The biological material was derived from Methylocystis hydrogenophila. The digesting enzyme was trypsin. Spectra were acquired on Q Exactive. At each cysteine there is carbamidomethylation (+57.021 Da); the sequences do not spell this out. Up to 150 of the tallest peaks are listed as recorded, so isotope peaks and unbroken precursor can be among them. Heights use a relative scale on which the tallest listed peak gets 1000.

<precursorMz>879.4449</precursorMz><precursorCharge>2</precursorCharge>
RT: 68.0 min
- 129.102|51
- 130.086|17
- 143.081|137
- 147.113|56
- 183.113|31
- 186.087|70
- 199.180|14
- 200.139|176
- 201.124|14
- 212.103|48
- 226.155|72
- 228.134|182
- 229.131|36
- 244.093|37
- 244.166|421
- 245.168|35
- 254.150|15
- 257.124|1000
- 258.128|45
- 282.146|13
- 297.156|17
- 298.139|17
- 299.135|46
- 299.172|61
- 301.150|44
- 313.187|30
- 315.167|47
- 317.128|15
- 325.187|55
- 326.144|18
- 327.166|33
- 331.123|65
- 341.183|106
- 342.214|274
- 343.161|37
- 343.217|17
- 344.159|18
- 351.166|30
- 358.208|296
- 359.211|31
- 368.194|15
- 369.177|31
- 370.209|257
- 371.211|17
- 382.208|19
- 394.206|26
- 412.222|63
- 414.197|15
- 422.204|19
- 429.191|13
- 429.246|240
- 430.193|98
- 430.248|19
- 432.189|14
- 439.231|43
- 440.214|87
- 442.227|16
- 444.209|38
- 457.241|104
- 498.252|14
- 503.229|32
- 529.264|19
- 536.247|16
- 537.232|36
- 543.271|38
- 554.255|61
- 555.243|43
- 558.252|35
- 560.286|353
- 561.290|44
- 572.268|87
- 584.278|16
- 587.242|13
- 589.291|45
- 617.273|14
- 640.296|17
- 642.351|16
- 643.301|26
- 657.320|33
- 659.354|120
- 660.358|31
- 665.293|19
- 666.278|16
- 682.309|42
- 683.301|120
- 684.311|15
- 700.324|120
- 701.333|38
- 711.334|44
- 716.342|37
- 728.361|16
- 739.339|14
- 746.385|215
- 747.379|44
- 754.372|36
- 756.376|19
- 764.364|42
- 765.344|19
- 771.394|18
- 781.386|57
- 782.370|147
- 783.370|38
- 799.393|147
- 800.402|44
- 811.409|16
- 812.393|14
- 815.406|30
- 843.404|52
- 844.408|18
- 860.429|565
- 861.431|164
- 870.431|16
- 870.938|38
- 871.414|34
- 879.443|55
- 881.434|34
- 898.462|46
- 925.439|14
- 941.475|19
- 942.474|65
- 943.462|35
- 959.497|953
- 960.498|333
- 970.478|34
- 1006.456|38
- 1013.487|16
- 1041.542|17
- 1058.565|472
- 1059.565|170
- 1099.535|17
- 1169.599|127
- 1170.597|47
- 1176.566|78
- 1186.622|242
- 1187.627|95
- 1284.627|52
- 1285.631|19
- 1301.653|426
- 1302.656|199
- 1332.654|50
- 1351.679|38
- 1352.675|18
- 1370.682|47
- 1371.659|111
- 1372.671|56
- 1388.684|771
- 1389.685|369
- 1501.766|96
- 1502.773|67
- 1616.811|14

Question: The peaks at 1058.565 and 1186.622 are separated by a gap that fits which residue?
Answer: The difference is 128.057, which corresponds to glutamine (Q), residue mass 128.059.

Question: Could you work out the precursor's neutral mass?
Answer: Applying (m/z − 1.00728) × 2 yields 1756.875 Da.

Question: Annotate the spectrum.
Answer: 129.102 is y1-H2O, 130.086 is y1-NH3, 143.081 is b2, 147.113 is y1, 183.113 is internal LS-H2O, 186.087 is internal AN, 200.139 is internal NL-CO, 201.124 is internal LS, 212.103 is internal NP, 226.155 is y2-H2O, 228.134 is internal NL, 229.131 is a3, 244.093 is internal DQ, 244.166 is y2, 245.168 is y2 iso1, 257.124 is b3, 258.128 is b3 iso1, 297.156 is internal NLS-H2O, 299.172 is internal ANL, 301.150 is internal VNS, 313.187 is internal VVN, 315.167 is internal NLS, 317.128 is internal MAN, 331.123 is internal SDQ, 341.183 is y3-NH3, 342.214 is a4, 343.161 is internal DQV, 343.217 is a4 iso1, 358.208 is y3, 359.211 is y3 iso1, 370.209 is b4, 371.211 is b4 iso1, 412.222 is y4-NH3, 422.204 is y8-NH3++, 429.246 is y4, 430.193 is internal NLSD, 430.248 is y4 iso1, 432.189 is internal NSVM, 439.231 is b5-H2O, 440.214 is b5-NH3, 442.227 is internal DQVV, 444.209 is internal LSDQ, 457.241 is b5, 554.255 is b6-H2O, 555.243 is b6-NH3, 560.286 is y5, 561.290 is y5 iso1, 572.268 is b6, 659.354 is y6, 660.358 is y6 iso1, 682.309 is b7-H2O, 683.301 is b7-NH3, 700.324 is b7, 701.333 is b7 iso1, 746.385 is y7, 771.394 is a8, 781.386 is b8-H2O, 782.370 is b8-NH3, 783.370 is b8-NH3 iso1, 799.393 is b8, 800.402 is b8 iso1, 843.404 is y8-NH3, 844.408 is y8-NH3 iso1, 860.429 is y8, 861.431 is y8 iso1, 870.938 is parent-NH3++, 879.443 is parent++, 881.434 is b9-NH3, 898.462 is b9, 942.474 is y9-NH3, 959.497 is y9, 960.498 is y9 iso1, 1041.542 is y10-NH3, 1058.565 is y10, 1059.565 is y10 iso1, 1099.535 is b11, 1169.599 is y11-NH3, 1170.597 is y11-NH3 iso1, 1186.622 is y11, 1187.627 is y11 iso1, 1284.627 is y12-NH3, 1285.631 is y12-NH3 iso1, 1301.653 is y12, 1302.656 is y12 iso1, 1370.682 is y13-H2O, 1371.659 is y13-NH3, 1372.671 is y13-NH3 iso1, 1388.684 is y13, 1389.685 is y13 iso1, 1501.766 is y14, 1502.773 is y14 iso1

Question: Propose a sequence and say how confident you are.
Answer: AANLSDQVVNSVMANPK, 99%

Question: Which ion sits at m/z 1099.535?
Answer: m/z 1099.535 = b11; the first 11 residues (AANLSDQVVNS), charge 1+.

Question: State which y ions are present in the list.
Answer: y1, y2, y3, y4, y5, y6, y7, y8, y9, y10, y11, y12, y13 and y14.

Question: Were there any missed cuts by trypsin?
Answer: There are none.